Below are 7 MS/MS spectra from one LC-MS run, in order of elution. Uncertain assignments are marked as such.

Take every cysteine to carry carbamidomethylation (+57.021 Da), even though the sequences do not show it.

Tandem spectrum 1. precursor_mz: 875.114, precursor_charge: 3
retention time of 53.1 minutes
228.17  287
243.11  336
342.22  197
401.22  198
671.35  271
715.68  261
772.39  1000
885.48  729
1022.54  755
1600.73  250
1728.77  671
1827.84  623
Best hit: VKNIGNAVVGANEDGYHLTGVNPER (0.90)
Modifications: none
Peaks accounted for:
- 228.17: b2
- 243.11: int(GNA)
- 342.22: b3
- 401.22: y3
- 671.35: y6
- 772.39: y7
- 885.48: y8
- 1022.54: y9
- 1600.73: y14
- 1728.77: y16
- 1827.84: y17

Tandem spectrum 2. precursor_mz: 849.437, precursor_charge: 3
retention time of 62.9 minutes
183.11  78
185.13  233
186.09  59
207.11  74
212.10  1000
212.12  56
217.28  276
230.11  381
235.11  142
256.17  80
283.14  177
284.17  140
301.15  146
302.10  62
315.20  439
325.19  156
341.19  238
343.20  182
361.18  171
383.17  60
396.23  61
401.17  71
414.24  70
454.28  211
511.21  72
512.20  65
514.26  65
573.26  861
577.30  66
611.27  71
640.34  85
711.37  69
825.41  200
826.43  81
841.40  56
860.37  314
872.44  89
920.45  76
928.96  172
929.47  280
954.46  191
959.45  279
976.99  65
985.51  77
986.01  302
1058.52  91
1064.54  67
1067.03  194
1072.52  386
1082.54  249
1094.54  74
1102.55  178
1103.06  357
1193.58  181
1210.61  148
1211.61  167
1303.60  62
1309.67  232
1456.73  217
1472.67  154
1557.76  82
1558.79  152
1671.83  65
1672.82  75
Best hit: ASAIAYINANTFVQKENAGEIGHK (0.99)
Modifications: none
Peaks accounted for:
- 185.13: int(AI)
- 212.10: b3-18
- 230.11: b3
- 256.17: int(AIA)
- 284.17: y2
- 315.20: a4
- 325.19: b4-18
- 341.19: y3
- 343.20: b4
- 396.23: b5-18
- 414.24: b5
- 454.28: y4
- 577.30: b6
- 640.34: y6
- 711.37: y7
- 825.41: y8
- 920.45: y17-17^2
- 928.96: y17^2
- 929.47: y17^2 M+1
- 954.46: y9
- 976.99: y18-17^2
- 985.51: y18^2
- 1058.52: y19-17^2
- 1064.54: y10-18
- 1067.03: y19^2
- 1072.52: b11-18
- 1082.54: y10
- 1094.54: b21-18^2
- 1102.55: y20^2
- 1103.06: y20^2 M+1
- 1193.58: y11-17
- 1210.61: y11
- 1211.61: y11 M+1
- 1309.67: y12
- 1456.73: y13
- 1557.76: y14
- 1671.83: y15
- 1672.82: y15 M+1
Probable second peptide in the scan: QVDADVLVATDPDADR (2+, m/z 850.41): y3 361.18, y5 573.26, y8 860.37, y14 1472.67

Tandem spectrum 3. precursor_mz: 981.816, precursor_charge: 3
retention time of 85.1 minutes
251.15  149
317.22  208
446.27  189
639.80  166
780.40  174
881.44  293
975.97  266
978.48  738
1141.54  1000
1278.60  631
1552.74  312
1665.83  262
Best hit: LTEDATLHISESSPALHYGQEAFEGLK (0.90)
Modifications: none
Peaks accounted for:
- 251.15: int(LH)
- 317.22: y3
- 446.27: y4
- 639.80: y11^2
- 780.40: y14^2
- 881.44: b8
- 978.48: y9
- 1141.54: y10
- 1278.60: y11
- 1552.74: b15
- 1665.83: b16

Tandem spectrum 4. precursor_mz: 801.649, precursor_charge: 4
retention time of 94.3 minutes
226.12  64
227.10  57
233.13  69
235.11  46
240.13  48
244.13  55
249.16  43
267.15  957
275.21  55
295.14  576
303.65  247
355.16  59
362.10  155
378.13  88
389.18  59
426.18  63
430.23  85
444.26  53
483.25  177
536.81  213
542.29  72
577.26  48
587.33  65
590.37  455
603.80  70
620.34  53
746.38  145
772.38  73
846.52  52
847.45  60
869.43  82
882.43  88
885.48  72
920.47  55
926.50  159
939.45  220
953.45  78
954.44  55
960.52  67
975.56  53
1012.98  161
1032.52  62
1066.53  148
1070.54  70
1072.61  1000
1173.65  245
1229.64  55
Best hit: FFMVDKQGLLFDDMDDLTPEQKPFAKK (0.90)
Modifications: none
Peaks accounted for:
- 227.10: int(PE)
- 244.13: int(DK)
- 267.15: a2
- 275.21: y2
- 295.14: b2
- 355.16: int(PEQ)
- 362.10: int(DDM)
- 378.13: int(FDD)
- 426.18: b3
- 444.26: int(KPFA)
- 483.25: int(PEQK)
- 536.81: y9^2
- 587.33: y10^2
- 590.37: y5
- 846.52: y7
- 939.45: y16^2
- 953.45: b8
- 975.56: y8
- 1012.98: y17^2
- 1066.53: b9
- 1072.61: y9
- 1173.65: y10

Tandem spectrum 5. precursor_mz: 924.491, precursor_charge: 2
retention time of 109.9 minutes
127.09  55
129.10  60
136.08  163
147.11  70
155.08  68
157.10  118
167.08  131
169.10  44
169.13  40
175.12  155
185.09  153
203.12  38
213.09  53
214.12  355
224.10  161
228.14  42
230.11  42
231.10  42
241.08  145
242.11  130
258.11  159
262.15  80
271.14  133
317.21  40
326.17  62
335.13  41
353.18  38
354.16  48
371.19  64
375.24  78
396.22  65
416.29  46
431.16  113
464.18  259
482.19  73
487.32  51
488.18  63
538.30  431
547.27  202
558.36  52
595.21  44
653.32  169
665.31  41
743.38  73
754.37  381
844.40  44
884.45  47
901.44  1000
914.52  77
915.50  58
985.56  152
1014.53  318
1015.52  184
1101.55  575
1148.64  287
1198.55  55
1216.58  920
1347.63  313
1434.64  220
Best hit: QEIETVYAGDIAAAVGLK (0.99)
Modifications: none
Peaks accounted for:
- 129.10: y1-18
- 136.08: Imm-Y
- 147.11: y1
- 230.11: a2
- 241.08: b2-17
- 258.11: b2
- 317.21: y3
- 353.18: b3-18
- 354.16: b3-17
- 371.19: b3
- 416.29: y4
- 487.32: y5
- 558.36: y6
- 914.52: y10
- 915.50: prec-18^2
- 985.56: y11
- 1148.64: y12

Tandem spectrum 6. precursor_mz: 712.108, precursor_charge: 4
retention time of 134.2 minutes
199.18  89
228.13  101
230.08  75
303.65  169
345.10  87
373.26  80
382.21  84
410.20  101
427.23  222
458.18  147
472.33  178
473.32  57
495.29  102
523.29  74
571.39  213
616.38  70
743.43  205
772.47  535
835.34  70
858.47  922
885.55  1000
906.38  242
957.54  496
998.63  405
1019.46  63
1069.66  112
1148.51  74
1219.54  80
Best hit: VFNSEEEAIEAVLNDDIVDGDVVVVR (0.90)
Modifications: none
Peaks accounted for:
- 228.13: int(LN)
- 230.08: int(ND)
- 345.10: int(NDD)
- 373.26: y3
- 472.33: y4
- 571.39: y5
- 743.43: y7
- 835.34: b7
- 858.47: y8
- 906.38: b8
- 957.54: y9
- 1019.46: b9
- 1148.51: b10
- 1219.54: b11
Probable second peptide in the scan: LGANAILGVSIAVAR (2+, m/z 712.93): b5 427.23, y6 616.38, y8 772.47, y9 885.55, y10 998.63, y11 1069.66

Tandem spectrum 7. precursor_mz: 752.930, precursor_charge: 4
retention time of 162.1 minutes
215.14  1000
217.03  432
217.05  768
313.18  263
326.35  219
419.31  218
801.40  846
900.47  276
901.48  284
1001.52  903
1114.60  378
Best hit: TLLTALDSNIAQLLIVSQLTVTQEQAPK (0.60)
Peaks accounted for:
- 215.14: b2
- 313.18: int(IAQ)
- 801.40: y7
- 900.47: y8
- 901.48: y8 M+1
- 1001.52: y9
- 1114.60: y10

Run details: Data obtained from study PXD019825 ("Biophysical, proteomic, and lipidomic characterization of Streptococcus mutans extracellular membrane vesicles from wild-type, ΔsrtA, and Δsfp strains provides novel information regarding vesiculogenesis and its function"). The origin of the sample is Streptococcus mutans serotype C. Conditions of this sample: material: cytoplasmic membrane; medium: Terleckyj defined medium; genotype: srtA deletion. Peptides were produced with trypsin as the protease. Acquisition was done on Q Exactive HF.